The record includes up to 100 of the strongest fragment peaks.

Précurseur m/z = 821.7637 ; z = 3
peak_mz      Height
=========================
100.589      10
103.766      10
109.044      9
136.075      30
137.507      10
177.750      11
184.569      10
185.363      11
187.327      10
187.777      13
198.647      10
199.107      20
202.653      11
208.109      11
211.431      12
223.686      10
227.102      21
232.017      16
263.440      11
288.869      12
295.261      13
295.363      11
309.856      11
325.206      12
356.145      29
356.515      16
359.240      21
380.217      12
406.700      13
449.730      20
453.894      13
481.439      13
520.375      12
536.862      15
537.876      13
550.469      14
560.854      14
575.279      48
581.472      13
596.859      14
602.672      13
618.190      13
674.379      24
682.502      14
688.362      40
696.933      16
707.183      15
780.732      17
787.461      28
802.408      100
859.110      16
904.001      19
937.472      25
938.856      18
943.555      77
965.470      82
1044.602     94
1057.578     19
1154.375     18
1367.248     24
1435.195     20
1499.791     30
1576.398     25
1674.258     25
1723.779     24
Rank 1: (tmt)-GC(cam)QLNYPEEVTGVLLSDAIR
Confidence: 90%
Not ruled out: none in contention
Modified residues: a TMT 6/10/11-plex tag on the N-terminus and carbamidomethylation on C2; Elemental formula: C104[13C]4H176N27[15N]O35S; Calculated mass: 2462.2678 Da; Mass error: +0.6 ppm; Explained intensity: 43%; Backbone bonds with an ion: 9 of 19; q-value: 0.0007; Protein: Cysteine dioxygenase (MGAL_10B022145, A0A8B6HPZ2); Location: 230-249
Labelled peaks: 136.075 = Imm-Y, 356.145 = int. PEE, 359.240 = y3, 575.279 = b3, 674.379 = y6, 688.362 = b4, 787.461 = y7, 802.408 = b5, 937.472 = a6, 943.555 = y9, 965.470 = b6, 1044.602 = y10

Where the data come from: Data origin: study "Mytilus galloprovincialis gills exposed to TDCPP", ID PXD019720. The biological source of the sample is Mytilus galloprovincialis. Sample details: run type: fraction series; material: gills; mixed conditions: control, solvent control (acetone) and TDCPP 10 µg/L at 7 and 28 days; extract: high pH reversed-phase peptide fraction; fraction: fraction 4. Enzymatic digestion was performed using trypsin. The experiment used LTQ Orbitrap Elite as its mass spectrometer.